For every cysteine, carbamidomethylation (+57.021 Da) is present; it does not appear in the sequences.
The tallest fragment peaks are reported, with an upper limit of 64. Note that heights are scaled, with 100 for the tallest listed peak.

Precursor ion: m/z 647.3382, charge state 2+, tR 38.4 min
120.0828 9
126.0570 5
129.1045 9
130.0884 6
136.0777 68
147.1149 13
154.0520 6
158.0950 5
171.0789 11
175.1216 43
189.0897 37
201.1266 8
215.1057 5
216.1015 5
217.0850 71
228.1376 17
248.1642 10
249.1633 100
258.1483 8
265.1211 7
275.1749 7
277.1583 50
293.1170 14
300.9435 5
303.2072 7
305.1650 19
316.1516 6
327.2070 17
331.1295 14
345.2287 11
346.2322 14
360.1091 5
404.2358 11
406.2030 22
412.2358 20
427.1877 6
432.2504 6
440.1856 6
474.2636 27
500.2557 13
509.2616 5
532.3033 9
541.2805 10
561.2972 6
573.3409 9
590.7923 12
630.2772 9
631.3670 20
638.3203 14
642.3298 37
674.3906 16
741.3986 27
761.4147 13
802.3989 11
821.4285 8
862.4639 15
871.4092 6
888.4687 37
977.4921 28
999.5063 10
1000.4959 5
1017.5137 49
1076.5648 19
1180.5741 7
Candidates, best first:
1. LYEFVTEHQK (prob. 0.99)
Mods: none | Formula: C60H88N14O18 | Calculated monoisotopic mass: 1292.6401 Da | Share of listed intensity explained: 51% | Backbone bonds with an ion: 9 of 9 | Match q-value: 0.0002 | Neutral mass: 1292.662 Da
Peaks accounted for: 147.1149 y1, 275.1749 y2, 412.2358 y3, 541.2805 y4, 642.3298 y5, 741.3986 y6, 888.4687 y7, 1017.5137 y8, 509.2616 y8++, 1180.5741 y9, 590.7923 y9++, 277.1583 b2, 406.2030 b3, 129.1045 y1-H2O, 130.0884 y1-NH3, 258.1483 y2-NH3, 999.5063 y8-H2O, 1000.4959 y8-NH3, 500.2557 y8-H2O++, 249.1633 a2, 201.1266 VT internal, 265.1211 YE-CO internal, 293.1170 YE internal, 440.1856 YEF internal, 120.0828 Imm-F, 136.0777 Imm-Y
Another precursor seems to contribute: SEVDTSIEEGVK, charge 2, m/z 646.82; its peaks: 217.0850 b2, 303.2072 y3, 432.2504 y4, 561.2972 y5, 761.4147 y7, 862.4639 y8, 977.4921 y9, 1076.5648 y10

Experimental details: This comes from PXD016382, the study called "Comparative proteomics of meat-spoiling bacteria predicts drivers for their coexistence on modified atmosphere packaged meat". Experimental condition: material: bacterial cells; medium: meat simulation medium; time: exponential growth phase. Cleavage enzyme: trypsin. Precursors were fragmented using HCD; instrument: Q Exactive HF-X.